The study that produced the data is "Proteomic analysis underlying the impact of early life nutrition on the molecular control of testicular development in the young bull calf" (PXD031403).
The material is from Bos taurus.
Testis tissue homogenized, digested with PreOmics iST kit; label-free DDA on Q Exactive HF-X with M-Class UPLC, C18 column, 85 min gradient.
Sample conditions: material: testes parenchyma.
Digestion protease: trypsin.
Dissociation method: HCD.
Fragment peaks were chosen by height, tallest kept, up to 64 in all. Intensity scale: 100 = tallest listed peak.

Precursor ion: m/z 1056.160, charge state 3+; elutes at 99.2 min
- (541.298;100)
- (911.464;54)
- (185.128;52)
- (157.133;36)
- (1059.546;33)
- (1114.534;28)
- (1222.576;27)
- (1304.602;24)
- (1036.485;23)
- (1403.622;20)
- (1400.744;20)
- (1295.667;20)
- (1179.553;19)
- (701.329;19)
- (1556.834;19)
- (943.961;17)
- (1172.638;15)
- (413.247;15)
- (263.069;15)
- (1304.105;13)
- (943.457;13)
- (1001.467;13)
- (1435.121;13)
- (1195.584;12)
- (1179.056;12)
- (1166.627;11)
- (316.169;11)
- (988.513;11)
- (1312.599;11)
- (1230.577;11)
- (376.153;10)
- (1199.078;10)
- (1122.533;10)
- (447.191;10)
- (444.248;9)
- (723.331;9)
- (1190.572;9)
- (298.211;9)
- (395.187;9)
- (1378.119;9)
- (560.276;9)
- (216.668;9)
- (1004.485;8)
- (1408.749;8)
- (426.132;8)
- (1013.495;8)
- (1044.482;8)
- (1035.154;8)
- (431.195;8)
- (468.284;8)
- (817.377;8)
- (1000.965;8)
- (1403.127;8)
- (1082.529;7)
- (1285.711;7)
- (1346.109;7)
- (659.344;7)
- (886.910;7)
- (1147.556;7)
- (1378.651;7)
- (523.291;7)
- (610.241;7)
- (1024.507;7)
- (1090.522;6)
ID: ALIDM[+15.9949]YSEGVADLGEMIM[+15.9949]HFPLC[+57.0215]PPAEK (prob. 0.60); else ALIDM[+15.9949]YSEGVADLGEM[+15.9949]IMHFPLC[+57.0215]PPAEK (prob. 0.40)
The site of the modification is ambiguous.
Taxon: Bos taurus | Measured neutral mass: 3165.458 Da
Assigned peaks (best match): y(4) at 444.248, y(5) at 541.298, y(6) at 701.329, y(8) at 911.464, y(10) at 1195.584, y(15)++ at 886.910, y(16)++ at 943.457, y(17)++ at 1000.965, y(18)++ at 1036.485, y(20)++ at 1114.534, y(21)++ at 1179.056, y(22)++ at 1222.576, y(23)++ at 1304.105, y(25)++ at 1435.121, b(2) at 185.128, b(3) at 298.211, b(4) at 413.247, b(5) at 560.276, b(6) at 723.331, y(5)-H2O at 523.291, y(18)-CH4SO++ at 1004.485, y(20)-CH4SO++ at 1082.529, y(22)-CH4SO++ at 1190.572, y(25)-CH4SO++ at 1403.127, b(6)-CH4SO at 659.344, b(23)-H2O++ at 1304.602, a(2) at 157.133, int DM[+15.9949] at 263.069, int IDM[+15.9949] at 376.153, int DM[+15.9949]Y at 426.132, int LGEM at 431.195, y(16)++ iso1 at 943.961, y(17)++ iso1 at 1001.467, y(21)++ iso1 at 1179.553, y(25)-CH4SO++ iso1 at 1403.622